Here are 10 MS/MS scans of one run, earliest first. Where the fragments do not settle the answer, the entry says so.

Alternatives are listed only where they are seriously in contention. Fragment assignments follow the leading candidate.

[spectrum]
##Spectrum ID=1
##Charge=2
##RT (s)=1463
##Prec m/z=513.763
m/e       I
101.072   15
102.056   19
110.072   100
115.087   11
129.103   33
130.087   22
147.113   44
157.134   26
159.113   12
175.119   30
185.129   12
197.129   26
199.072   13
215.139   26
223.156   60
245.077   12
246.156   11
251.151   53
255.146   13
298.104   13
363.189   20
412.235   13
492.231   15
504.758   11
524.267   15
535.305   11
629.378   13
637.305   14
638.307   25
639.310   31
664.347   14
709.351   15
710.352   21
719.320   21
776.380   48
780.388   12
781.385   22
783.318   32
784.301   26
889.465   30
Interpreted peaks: 147.113 y1 +K | 363.189 y3 +SE | 492.231 y4 +E | 776.380 y7 +NAV | 889.465 y8 +L | 251.151 b2 +HL | 535.305 b5 +NAV | 664.347 b6 +E | 129.103 y1-H2O | 130.087 y1-NH3 | 223.156 a2 | 504.758 parent-H2O^2 | 102.056 immonium E | 110.072 immonium H
Suggested sequence: HLNAVESEK
Match probability: 99%
Lower-ranked matches: none
Explained intensity: 50% | Specificity: one end was not made by the enzyme | Order not fixed by the main ion series: N3-V5, S7-E8

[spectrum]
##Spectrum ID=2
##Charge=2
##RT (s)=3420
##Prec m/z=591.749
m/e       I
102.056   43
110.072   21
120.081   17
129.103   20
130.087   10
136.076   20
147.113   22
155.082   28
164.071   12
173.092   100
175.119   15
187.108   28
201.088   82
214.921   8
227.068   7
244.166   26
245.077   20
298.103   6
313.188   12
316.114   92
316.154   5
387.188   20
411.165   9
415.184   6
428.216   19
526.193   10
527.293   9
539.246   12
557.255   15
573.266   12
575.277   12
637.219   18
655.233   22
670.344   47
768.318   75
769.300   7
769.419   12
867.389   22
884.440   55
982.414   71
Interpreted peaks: 147.113 y1 +K | 244.166 y2 +P | 411.165 y3 +S[Phospho] | 526.193 y4 +D | 655.233 y5 +E | 768.318 y6 +L | 867.389 y7 +V | 982.414 y8 +D | 201.088 b2 +AE | 316.114 b3 +D | 415.184 b4 +V | 129.103 y1-H2O | 130.087 y1-NH3 | 313.188 y3-H3PO4 | 428.216 y4-H3PO4 | 557.255 y5-H3PO4 | 637.219 y5-H2O | 670.344 y6-H3PO4 | 884.440 y8-H3PO4 | 298.103 b3-H2O | 173.092 a2 | 387.188 a4 | 227.068 int ED-H2O | 245.077 int ED | 102.056 immonium E
Suggested sequence: AEDVLEDS[Phospho]PK
Match probability: 99%
Lower-ranked matches: none
Explained intensity: 79% | Order not fixed by the main ion series: A1-E2

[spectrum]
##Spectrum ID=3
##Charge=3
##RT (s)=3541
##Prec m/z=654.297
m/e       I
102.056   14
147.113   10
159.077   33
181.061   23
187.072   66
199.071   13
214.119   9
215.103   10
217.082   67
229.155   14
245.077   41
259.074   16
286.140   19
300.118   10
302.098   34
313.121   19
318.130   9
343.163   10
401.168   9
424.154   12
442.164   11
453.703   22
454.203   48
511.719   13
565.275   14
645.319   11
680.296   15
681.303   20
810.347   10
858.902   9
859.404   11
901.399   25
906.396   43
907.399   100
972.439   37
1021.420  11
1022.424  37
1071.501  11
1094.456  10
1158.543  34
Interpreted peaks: 147.113 y1 +K | 901.399 y8 | 972.439 y9 +A | 1071.501 y10 +V | 1158.543 y11 +S | 858.902 y17^2 | 245.077 b2 +DQ[Deamidated] | 302.098 b3 +G | 442.164 b5-H2O | 217.082 a2 | 300.118 int STE-H2O | 318.130 int STE | 102.056 immonium E | 859.404 y17^2 iso1
Suggested sequence: DQ[Deamidated]GASTEISVASQDEHTGK
Match probability: 90%
Lower-ranked matches: none
Explained intensity: 35% | Order not fixed by the main ion series: D1-Q2, A4-I8, S12-G18

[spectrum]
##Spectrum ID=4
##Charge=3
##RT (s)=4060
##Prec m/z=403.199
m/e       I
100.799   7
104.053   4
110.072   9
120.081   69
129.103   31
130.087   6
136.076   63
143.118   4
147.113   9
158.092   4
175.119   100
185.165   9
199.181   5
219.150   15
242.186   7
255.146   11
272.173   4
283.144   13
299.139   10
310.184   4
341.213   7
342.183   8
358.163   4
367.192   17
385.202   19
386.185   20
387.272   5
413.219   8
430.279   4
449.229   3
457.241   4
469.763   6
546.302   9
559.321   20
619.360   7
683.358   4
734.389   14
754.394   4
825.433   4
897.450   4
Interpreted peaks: 147.113 y1 +K | 619.360 y5 | 310.184 y5^2 | 734.389 y6 +D | 897.450 y7 +Y | 449.229 y7^2 | 129.103 y1-H2O | 130.087 y1-NH3 | 283.144 a2 | 457.241 int DGK[Carbamidomethyl]V | 104.053 immonium M | 120.081 immonium F | 136.076 immonium Y
Suggested sequence: FYYDGK[Carbamidomethyl]VMK
Match probability: 65%
Lower-ranked matches: FYYDGKVM[Carbamidomethyl]K (5%)
The peaks do not settle the modification site.

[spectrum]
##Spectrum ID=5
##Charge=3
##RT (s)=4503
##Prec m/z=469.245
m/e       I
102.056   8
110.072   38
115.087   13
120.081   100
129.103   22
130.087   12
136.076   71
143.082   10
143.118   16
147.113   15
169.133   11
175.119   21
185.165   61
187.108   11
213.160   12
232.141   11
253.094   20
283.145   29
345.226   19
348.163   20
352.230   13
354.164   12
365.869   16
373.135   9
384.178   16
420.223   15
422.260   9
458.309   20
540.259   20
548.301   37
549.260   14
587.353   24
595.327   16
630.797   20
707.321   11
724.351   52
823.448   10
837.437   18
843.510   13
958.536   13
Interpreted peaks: 175.119 y1 +R | 232.141 y2 +G | 345.226 y3 +L | 458.309 y4 +I | 587.353 y5 +E | 843.510 y7 +AK[Carbamidomethyl] | 422.260 y7^2 | 958.536 y8 +D | 548.301 y9^2 +H | 365.869 y9^3 | 420.223 y10^3 +Y | 283.145 a2 | 253.094 int HD | 102.056 immonium E | 110.072 immonium H | 120.081 immonium F | 136.076 immonium Y
Suggested sequence: FYHDAK[Carbamidomethyl]EILGR
Match probability: 75%
Lower-ranked matches: none

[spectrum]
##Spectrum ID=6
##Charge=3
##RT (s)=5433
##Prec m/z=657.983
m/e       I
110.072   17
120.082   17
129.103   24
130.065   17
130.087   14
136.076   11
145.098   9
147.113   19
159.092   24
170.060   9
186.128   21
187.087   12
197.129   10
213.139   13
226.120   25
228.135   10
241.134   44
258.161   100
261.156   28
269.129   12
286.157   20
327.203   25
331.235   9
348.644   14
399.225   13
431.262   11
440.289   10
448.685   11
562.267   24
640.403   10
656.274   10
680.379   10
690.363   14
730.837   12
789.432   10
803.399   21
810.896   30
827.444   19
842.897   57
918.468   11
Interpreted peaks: 147.113 y1 +K | 261.156 y2 +N | 431.262 y4 +GI | 690.363 y6 +MQ | 789.432 y7 +V | 918.468 y8 +E | 842.897 y15^2 | 562.267 y15^3 | 286.157 b2 +WV | 129.103 y1-H2O | 130.087 y1-NH3 | 810.896 y15-CH4SO^2 | 258.161 a2 | 197.129 int VP | 226.120 int PQ | 228.135 int IN | 110.072 immonium H | 159.092 immonium W
Suggested sequence: WVPQM[Oxidation]ADHAEVMQGINK as its M+2 isotope
Match probability: 90%
Lower-ranked matches: none
Explained intensity: 58% | Order not fixed by the main ion series: W1-V2, P3-A9, M12-Q13, G14-I15

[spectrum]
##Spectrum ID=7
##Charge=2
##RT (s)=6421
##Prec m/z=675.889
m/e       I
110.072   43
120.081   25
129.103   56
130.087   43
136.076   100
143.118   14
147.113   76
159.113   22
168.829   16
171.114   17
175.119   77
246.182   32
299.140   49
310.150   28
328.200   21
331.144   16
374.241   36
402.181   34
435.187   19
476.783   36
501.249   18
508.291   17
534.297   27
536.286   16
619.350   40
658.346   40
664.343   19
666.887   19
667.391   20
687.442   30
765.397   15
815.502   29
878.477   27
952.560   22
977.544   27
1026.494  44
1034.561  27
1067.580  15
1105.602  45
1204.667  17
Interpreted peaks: 147.113 y1 +K | 246.182 y2 +V | 374.241 y4 +GA | 687.442 y7 +TLV | 815.502 y8 +Q | 952.560 y9 +H | 476.783 y9^2 | 1067.580 y10 +D | 534.297 y10^2 | 619.350 y12^2 +GL | 171.114 b2 +LG | 536.286 b5 +LDH | 664.343 b6 +Q | 765.397 b7 +T | 878.477 b8 +L | 977.544 b9 +V | 1034.561 b10 +G | 1105.602 b11 +A | 1204.667 b12 +V | 129.103 y1-H2O | 130.087 y1-NH3 | 143.118 a2 | 508.291 a5 | 666.887 parent-H2O^2 | 110.072 immonium H | 667.391 parent-H2O^2 iso1
Suggested sequence: LGLDHQTLVGAVK
Match probability: 99%
Lower-ranked matches: none
Explained intensity: 60% | Specificity: one end was not made by the enzyme | Order not fixed by the main ion series: none

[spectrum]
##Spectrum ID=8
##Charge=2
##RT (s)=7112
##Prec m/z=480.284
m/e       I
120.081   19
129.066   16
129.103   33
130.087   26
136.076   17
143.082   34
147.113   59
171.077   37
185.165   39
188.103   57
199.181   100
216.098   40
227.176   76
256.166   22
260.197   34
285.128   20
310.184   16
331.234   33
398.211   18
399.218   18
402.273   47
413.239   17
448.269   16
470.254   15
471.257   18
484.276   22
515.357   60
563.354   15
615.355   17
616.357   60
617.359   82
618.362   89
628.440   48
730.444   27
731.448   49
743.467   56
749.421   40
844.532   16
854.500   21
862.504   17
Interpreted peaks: 147.113 y1 +K | 260.197 y2 +L | 331.234 y3 +A | 402.273 y4 +A | 515.357 y5 +L | 628.440 y6 +I | 743.467 y7 +D | 216.098 b2 +NT | 129.103 y1-H2O | 130.087 y1-NH3 | 188.103 a2 | 256.166 int LAA | 413.239 int DILA
Suggested sequence: NTDILAALK as its M+1 isotope
Match probability: 99%
Lower-ranked matches: none
Explained intensity: 37% | Order not fixed by the main ion series: N1-T2

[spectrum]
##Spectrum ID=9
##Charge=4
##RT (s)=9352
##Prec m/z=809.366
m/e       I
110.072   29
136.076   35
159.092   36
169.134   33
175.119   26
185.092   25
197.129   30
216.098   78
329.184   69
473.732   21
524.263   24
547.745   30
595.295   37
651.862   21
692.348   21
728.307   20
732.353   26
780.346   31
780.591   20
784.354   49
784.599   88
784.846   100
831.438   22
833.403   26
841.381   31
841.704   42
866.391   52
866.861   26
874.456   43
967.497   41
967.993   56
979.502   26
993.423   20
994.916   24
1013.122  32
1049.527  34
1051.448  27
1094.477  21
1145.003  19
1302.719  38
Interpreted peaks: 175.119 y1 +R | 524.263 y3 +YW | 595.295 y4 +A | 732.353 y5 +H | 833.403 y6 +T | 993.423 y7 +C[Carbamidomethyl] | 1094.477 y8 +T | 547.745 y8^2 | 784.846 y13^2 | 994.916 y16^2 +EQY | 1051.448 y17^2 +L | 841.381 y20^3 +PHW | 1013.122 y25^3 | 197.129 b2 +VP | 473.732 b9^2 | 169.134 a2 | 185.092 int PS | 110.072 immonium H | 136.076 immonium Y | 159.092 immonium W
Suggested sequence: VPSEDALPHWLEQYNSSADTC[Carbamidomethyl]THAYWR as its M+1 isotope
Match probability: 98%
Lower-ranked matches: none
Explained intensity: 44% | Order not fixed by the main ion series: V1-P2, S3-L7, P8-H9, E12-Y14, N15-D19, Y25-W26

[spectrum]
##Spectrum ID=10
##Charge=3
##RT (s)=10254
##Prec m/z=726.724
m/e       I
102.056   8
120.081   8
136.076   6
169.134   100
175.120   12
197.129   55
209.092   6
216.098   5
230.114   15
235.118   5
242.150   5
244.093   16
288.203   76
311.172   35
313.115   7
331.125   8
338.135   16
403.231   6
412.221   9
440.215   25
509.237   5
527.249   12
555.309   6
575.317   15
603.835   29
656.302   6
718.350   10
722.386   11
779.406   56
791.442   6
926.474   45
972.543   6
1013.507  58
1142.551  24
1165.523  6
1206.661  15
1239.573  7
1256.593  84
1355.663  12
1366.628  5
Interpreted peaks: 175.120 y1 +R | 288.203 y2 +L | 972.543 y8 | 555.309 y9^2 +H | 1206.661 y10 +P | 603.835 y10^2 | 791.442 y13^2 +LYV | 209.092 b2-H2O | 338.135 b3-H2O | 102.056 a1 | 313.115 int N[Deamidated]NT-H2O | 331.125 int N[Deamidated]NT | 136.076 immonium Y
Suggested sequence: EPELQLYVPHLQN[Deamidated]NTILR
Match probability: 35%
Lower-ranked matches: EPELQLYVPHLQNN[Deamidated]TILR (35%); EPELQLYVPHLQ[Deamidated]NNTILR (20%)
The peaks do not settle the modification site.

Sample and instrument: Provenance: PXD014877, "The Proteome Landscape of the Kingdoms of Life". Digestion of the proteins employed trypsin. Fragment spectra were generated by HCD and measured on Q Exactive.